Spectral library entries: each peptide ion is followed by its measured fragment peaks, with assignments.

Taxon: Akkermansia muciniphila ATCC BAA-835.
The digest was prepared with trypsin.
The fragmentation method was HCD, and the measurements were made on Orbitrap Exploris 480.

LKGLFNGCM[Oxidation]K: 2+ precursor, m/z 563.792
101.071|1%
110.071|6%
120.080|4% F immonium
129.102|100% y(1)-H2O
130.086|2% y(1)-NH3
136.076|3%
143.118|3%
147.113|5% y(1)
173.128|1%
175.119|4%
186.124|2%
197.164|2%
200.139|2%
207.113|2%
214.119|3%
225.159|3% b(2)-NH3
235.109|2%
242.186|9% b(2)
294.147|3% y(2)
294.183|1%
299.207|4% b(3)
327.203|4%
341.217|3%
384.298|2%
390.180|2% y(4)-CH4SO
391.196|2%
434.240|3%
454.175|5% y(4)
466.736|4%
475.250|13% y(9)-CH4SO 2+
498.242|2%
498.737|4% y(9)-NH3 2+
504.207|3%
505.757|1%
507.249|24% y(9) 2+
511.745|2%
514.273|2%
519.327|2%
531.792|6% parent-CH4SO 2+
545.308|2%
546.274|3%
547.322|5%
554.787|3% parent-H2O 2+
568.221|6% y(5)
651.291|8% y(6)-CH4SO
664.322|2%
709.901|1%
715.287|14% y(6)
764.380|3%
771.399|2%
781.943|2%
782.430|1%
800.398|2%
803.401|3%
804.371|3%
821.397|45% y(8)-CH4SO
828.369|4% y(7)
833.425|1% b(8)
867.388|3%
868.387|3%
885.396|49% y(8)
934.494|1%
949.490|3% y(9)-CH4SO
1013.486|2% y(9)
Reliability: near certain, 99%

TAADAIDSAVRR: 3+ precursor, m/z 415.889
101.071|11%
112.087|4% R-NH3 immonium
115.087|4%
120.081|24%
129.102|13%
130.086|5%
145.097|59% a(2)
147.113|12%
155.082|7% b(2)-H2O
157.134|5%
159.077|6% internal SA
159.092|3%
173.092|25% b(2)
175.119|17% y(1)
176.107|5%
183.076|5%
185.165|9%
187.072|7% internal AD
221.129|3%
230.162|5%
250.119|3%
258.108|10% internal AAD
260.197|6%
272.170|7%
294.146|5%
294.682|31% y(5) 2+
311.173|4%
352.197|4% y(6) 2+
365.721|6%
385.256|4%
392.754|3%
394.573|5%
408.738|10% y(7) 2+
422.261|4%
440.261|10%
444.257|54% y(8) 2+
459.312|4%
498.341|6%
500.790|9%
501.770|38% y(9) 2+
503.252|5%
509.283|22%
515.932|5%
516.331|5%
518.301|3%
537.288|100% y(10) 2+
545.340|8%
549.286|38%
551.317|4%
557.798|34%
566.797|29%
571.327|5% y(5)-NH3
572.807|33% y(11) 2+
588.352|4% y(5)
616.372|8%
617.380|24%
644.412|4%
673.389|19%
686.362|13% y(6)-NH3
703.387|5% y(6)
784.502|5%
799.443|4% y(7)-NH3
804.429|20%
932.522|4%
Reliability: near certain, 99%

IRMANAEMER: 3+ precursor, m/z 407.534
101.071|5%
102.055|5% E immonium
104.053|8% M immonium
110.071|6%
129.102|3%
147.112|1%
156.077|2%
158.092|1% y(1)-NH3
172.115|4%
173.092|1%
175.119|9% y(1)
183.113|2%
199.180|47%
217.137|25%
225.097|2%
227.175|10%
242.148|3%
245.132|2%
253.130|1%
253.165|3% b(2)-NH3
269.124|1%
270.193|2% b(2)
285.161|4%
294.166|2%
294.696|1%
295.149|2%
304.161|4% y(2)
306.667|5%
327.214|2%
329.178|1% b(6) 2+
342.231|2%
343.173|3%
350.707|4%
355.233|3%
360.198|7%
374.250|2%
398.708|4%
398.769|1%
428.263|2%
435.201|20% y(3)
442.276|2%
444.275|1% a(4)
459.268|22%
472.269|5% b(4)
509.283|1%
541.348|1%
546.230|6% y(4)-H2O
552.284|1%
564.242|8% y(4)
569.314|4%
570.380|36%
571.284|1%
571.373|3%
586.312|12% b(5)
587.325|100%
629.361|4%
630.353|2%
635.282|2% y(5)
640.315|1%
657.350|6% b(6)
677.359|3%
683.457|11%
700.410|17%
702.362|2%
Reliability: near certain, 99%

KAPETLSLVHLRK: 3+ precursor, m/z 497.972
101.107|5% a(1)
104.053|5%
110.071|14% H immonium
129.102|100% y(1)-H2O
147.112|4% y(1)
155.118|10%
175.118|8%
182.128|5% b(2)-H2O
183.113|7% b(2)-NH3
187.144|5%
199.108|12% internal PE-CO
200.139|13% b(2)
227.102|17% internal PE
277.182|14% y(4) 2+
285.134|9%
303.214|4% y(2)
310.138|5% internal PET-H2O
326.716|5% y(5) 2+
328.150|14% internal PET
416.299|13% y(3)
424.689|17%
425.262|5%
425.589|5%
426.775|6% y(7) 2+
431.594|39% y(11) 3+
441.236|4% internal PETL
492.304|8%
492.630|6%
510.257|5% b(5)-NH3
524.328|4%
528.267|5% internal PETLS
533.840|20% y(9) 2+
553.357|41% y(4)
554.368|8%
568.356|12%
573.836|5%
582.266|6%
582.840|8%
594.311|5%
598.362|15% y(10) 2+
599.355|7%
602.791|5%
623.341|5% b(6)-NH3
626.368|5%
637.882|10% y(11)-H2O 2+
638.861|7%
641.349|4% internal PETLSL
646.887|89% y(11) 2+
652.426|25% y(5)
665.346|4%
682.407|22% y(12) 2+
709.389|4% b(7)-H2O
711.310|20%
724.450|5%
727.398|7% b(7)
728.395|7%
765.511|13% y(6)
766.378|8%
840.485|5% b(8)
852.542|34% y(7)
883.461|5%
965.629|12% y(8)
1066.674|20% y(9)
1195.715|9% y(10)
Reliability: near certain, 99%